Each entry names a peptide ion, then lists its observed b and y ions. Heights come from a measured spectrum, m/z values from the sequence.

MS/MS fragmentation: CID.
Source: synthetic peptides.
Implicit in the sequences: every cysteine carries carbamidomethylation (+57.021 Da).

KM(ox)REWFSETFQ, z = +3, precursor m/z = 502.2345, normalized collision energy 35
	147.076 6 = y1
	276.138 1 = b2
	281.144 1 = b4(2+)
	294.145 3 = y2
	374.184 1 = b5(2+)
	395.193 1 = y3
	432.239 1 = b3
	447.718 5 = b6(2+)
	491.234 4 = b7(2+)
	524.235 1 = y4
	555.755 2 = b8(2+)
	561.281 1 = b4
	606.279 17 = b9(2+)
	611.267 1 = y5
	615.283 1 = y9(2+)
	679.814 100 = b10(2+)
	688.801 3 = y10(2+)
	747.361 1 = b5
	758.336 1 = y6
	894.429 1 = b6
	944.415 1 = y7
	981.461 1 = b7
	1110.504 1 = b8
	1229.559 1 = y9

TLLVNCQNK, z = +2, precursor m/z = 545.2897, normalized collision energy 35
	215.139 40 = b2
	261.156 5 = y2
	275.126 1 = y4(2+)
	328.223 40 = b3
	332.148 1 = y5(2+)
	389.214 4 = y3
	427.292 28 = b4
	438.224 57 = y7(2+)
	494.766 3 = y8(2+)
	549.245 1 = y4
	663.288 81 = y5
	701.365 2 = b6
	762.356 64 = y6
	829.424 4 = b7
	875.440 100 = y7
	943.467 6 = b8
	988.524 1 = y8

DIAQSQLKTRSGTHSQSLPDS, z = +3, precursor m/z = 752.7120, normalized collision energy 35
	221.077 1 = y2
	229.118 1 = b2
	300.155 3 = b3
	318.130 12 = y3
	428.214 1 = b4
	431.214 1 = y4
	486.225 1 = y9(2+)
	493.269 1 = b9(2+)
	514.736 1 = y10(2+)
	515.246 1 = b5
	518.246 1 = y5
	558.252 1 = y11(2+)
	571.320 1 = b10(2+)
	614.836 1 = b11(2+)
	636.302 1 = y12(2+)
	643.305 1 = b6
	643.347 1 = b12(2+)
	646.304 1 = y6
	686.826 1 = y13(2+)
	693.870 1 = b13(2+)
	733.336 1 = y7
	756.389 1 = b7
	762.400 2 = b14(2+)
	805.916 2 = b15(2+)
	807.416 1 = y15(2+)
	869.945 5 = b16(2+)
	870.395 5 = y8
	871.445 2 = y16(2+)
	884.484 1 = b8
	913.461 5 = b17(2+)
	914.961 3 = y17(2+)
	970.003 100 = b18(2+)
	971.443 31 = y9
	978.990 2 = y18(2+)
	985.531 1 = b9
	1014.509 6 = y19(2+)
	1018.530 1 = b19(2+)
	1028.464 1 = y10
	1076.043 1 = b20(2+)
	1115.496 1 = y11
	1141.632 1 = b10
	1228.664 1 = b11
	1271.597 1 = y12
	1285.686 1 = b12
	1372.645 1 = y13
	1386.734 1 = b13
	1613.824 1 = y15

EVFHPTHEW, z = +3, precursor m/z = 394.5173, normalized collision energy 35
	205.097 3 = y1
	229.118 100 = b2
	236.103 1 = y3(2+)
	257.126 1 = b4(2+)
	286.627 1 = y4(2+)
	334.140 1 = y2
	335.153 3 = y5(2+)
	356.177 1 = b6(2+)
	376.187 10 = b3
	403.683 38 = y6(2+)
	424.706 1 = b7(2+)
	471.199 1 = y3
	477.217 57 = y7(2+)
	489.227 4 = b8(2+)
	513.246 1 = b4
	572.246 1 = y4
	610.298 1 = b5
	669.299 1 = y5
	711.346 1 = b6

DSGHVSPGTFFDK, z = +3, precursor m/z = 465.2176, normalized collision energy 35
	131.574 1 = y2(2+)
	147.113 2 = y1
	199.077 4 = b4(2+)
	203.066 9 = b2
	205.108 1 = y3(2+)
	248.611 1 = b5(2+)
	260.088 3 = b3
	262.140 3 = y2
	278.642 6 = y4(2+)
	292.127 34 = b6(2+)
	329.166 6 = y5(2+)
	340.654 8 = b7(2+)
	357.676 1 = y6(2+)
	369.164 9 = b8(2+)
	397.147 100 = b4
	406.203 30 = y7(2+)
	409.208 13 = y3
	419.688 17 = b9(2+)
	449.719 4 = y8(2+)
	493.222 6 = b10(2+)
	496.215 5 = b5
	499.253 1 = y9(2+)
	556.277 12 = y4
	566.757 4 = b11(2+)
	583.247 49 = b6
	596.293 15 = y11(2+)
	624.270 4 = b12(2+)
	639.809 1 = y12(2+)
	657.324 5 = y5
	680.300 1 = b7
	714.346 4 = y6
	737.321 3 = b8
	811.398 4 = y7
	838.369 2 = b9
	898.430 1 = y8
	985.437 1 = b10
	997.499 1 = y9
	1132.506 1 = b11
	1134.558 1 = y10

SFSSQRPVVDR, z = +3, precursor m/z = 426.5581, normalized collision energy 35
	175.119 1 = y1
	195.111 1 = y3(2+)
	235.108 17 = b2
	290.146 1 = y2
	293.171 1 = y5(2+)
	322.140 2 = b3
	347.169 1 = b6(2+)
	371.222 1 = y6(2+)
	389.214 1 = y3
	395.696 1 = b7(2+)
	409.172 6 = b4
	435.251 4 = y7(2+)
	445.230 1 = b8(2+)
	478.767 11 = y8(2+)
	488.283 1 = y4
	522.283 100 = y9(2+)
	537.230 1 = b5
	552.278 1 = b10(2+)
	585.336 1 = y5
	595.817 1 = y10(2+)
	693.331 1 = b6
	741.437 1 = y6
	869.495 1 = y7

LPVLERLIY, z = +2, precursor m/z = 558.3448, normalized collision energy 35
	182.081 12 = y1
	211.144 10 = b2
	295.165 8 = y2
	310.213 14 = b3
	354.724 8 = b6(2+)
	408.249 1 = y3
	411.266 52 = b7(2+)
	423.297 6 = b4
	467.808 82 = b8(2+)
	501.803 100 = y8(2+)
	552.339 1 = b5
	564.350 6 = y4
	693.393 28 = y5
	708.440 9 = b6
	806.477 38 = y6
	821.524 41 = b7
	905.545 28 = y7
	934.608 31 = b8
	1002.598 7 = y8